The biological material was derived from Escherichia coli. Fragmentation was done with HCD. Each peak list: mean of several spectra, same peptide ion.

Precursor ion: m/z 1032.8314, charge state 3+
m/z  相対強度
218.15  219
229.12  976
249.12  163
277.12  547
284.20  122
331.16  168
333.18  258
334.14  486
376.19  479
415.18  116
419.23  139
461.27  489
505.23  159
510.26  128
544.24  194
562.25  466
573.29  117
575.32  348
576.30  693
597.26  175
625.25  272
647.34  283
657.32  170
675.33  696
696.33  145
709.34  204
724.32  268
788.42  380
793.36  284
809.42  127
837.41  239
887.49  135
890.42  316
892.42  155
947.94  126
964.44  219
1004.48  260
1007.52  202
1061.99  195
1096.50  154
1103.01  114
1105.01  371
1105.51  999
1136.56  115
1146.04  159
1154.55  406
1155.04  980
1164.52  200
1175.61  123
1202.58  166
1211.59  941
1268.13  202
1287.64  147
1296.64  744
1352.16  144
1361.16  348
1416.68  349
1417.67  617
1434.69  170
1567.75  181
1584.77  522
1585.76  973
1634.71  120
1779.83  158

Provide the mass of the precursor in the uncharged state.
From (m/z − 1.00728) × 3 we get 3095.472 Da.

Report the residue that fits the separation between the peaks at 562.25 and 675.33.
Gap: 113.08 | Match: leucine or isoleucine (L/I) | Residue mass: 113.08

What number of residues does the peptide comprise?
Its length is 29 residues.

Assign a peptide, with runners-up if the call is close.
  DLFEGLLVSDLDGHPAPGVAESWDN[Deamidated]KDAK | high, 99%

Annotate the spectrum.
218.15	y2
333.18	y3
461.27	y4
576.30	y5
964.44	y8
1164.52	y10
1417.67	y13
709.34	y13^2
1585.76	y15
1779.83	y17
890.42	y17^2
947.94	y18^2
1004.48	y19^2
1061.99	y20^2
1105.51	y21^2
1155.04	y22^2
1211.59	y23^2
1268.13	y24^2
1296.64	y25^2
1361.16	y26^2
1434.69	y27^2
229.12	b2
376.19	b3
505.23	b4
562.25	b5
675.33	b6
788.42	b7
887.49	b8
1567.75	y15-18
1096.50	y21-18^2
1146.04	y22-18^2
1202.58	y23-18^2
1287.64	y25-18^2
1352.16	y26-18^2
544.24	b5-18
657.32	b6-18
647.34	a6
249.12	FE-28 internal
277.12	FE internal
284.20	GLL internal
334.14	FEG internal

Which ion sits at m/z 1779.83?
Ion: y17. m/z: 1779.83. Corresponds to the last 17 residues (GHPAPGVAESWDNKDAK), charge 1+.

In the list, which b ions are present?
b2, b3, b4, b5, b6, b7 and b8.

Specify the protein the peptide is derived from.
Periplasmic oligopeptide-binding protein OppA (oppA, P23843), residues 68 to 96.